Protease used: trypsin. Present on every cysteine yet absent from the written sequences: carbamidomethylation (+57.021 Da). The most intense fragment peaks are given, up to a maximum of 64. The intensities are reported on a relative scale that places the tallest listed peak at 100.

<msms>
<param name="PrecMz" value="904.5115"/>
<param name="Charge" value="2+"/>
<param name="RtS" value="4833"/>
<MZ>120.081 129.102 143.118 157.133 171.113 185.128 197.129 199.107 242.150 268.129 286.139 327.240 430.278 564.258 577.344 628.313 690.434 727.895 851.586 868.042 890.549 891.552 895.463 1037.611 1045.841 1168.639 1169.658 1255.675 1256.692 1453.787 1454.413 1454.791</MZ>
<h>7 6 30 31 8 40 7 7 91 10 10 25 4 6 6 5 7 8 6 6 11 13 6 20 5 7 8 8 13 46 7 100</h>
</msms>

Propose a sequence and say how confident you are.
{"AIGIPTSMFTVIFALAR": "confident"}

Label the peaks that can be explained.
| m/z | ion |
|---|---|
| 430.28 | y4 |
| 577.34 | y5 |
| 690.43 | y6 |
| 890.55 | y8 |
| 1037.61 | y9 |
| 1168.64 | y10 |
| 1255.68 | y11 |
| 1453.79 | y13 |
| 185.13 | b2 |
| 242.15 | b3 |
| 157.13 | a2 |
| 143.12 | internal-IG-28 |
| 171.11 | internal-IG |
| 199.11 | internal-PT |
| 268.13 | internal-PTS-18 |
| 286.14 | internal-PTS |
| 120.08 | imm F |
| 891.55 | y8 iso1 |

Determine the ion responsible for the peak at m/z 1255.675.
It is y11 at m/z 1255.675: the last 11 residues (SMFTVIFALAR), charge 1+.

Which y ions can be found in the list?
y4, y5, y6, y8, y9, y10, y11 and y13.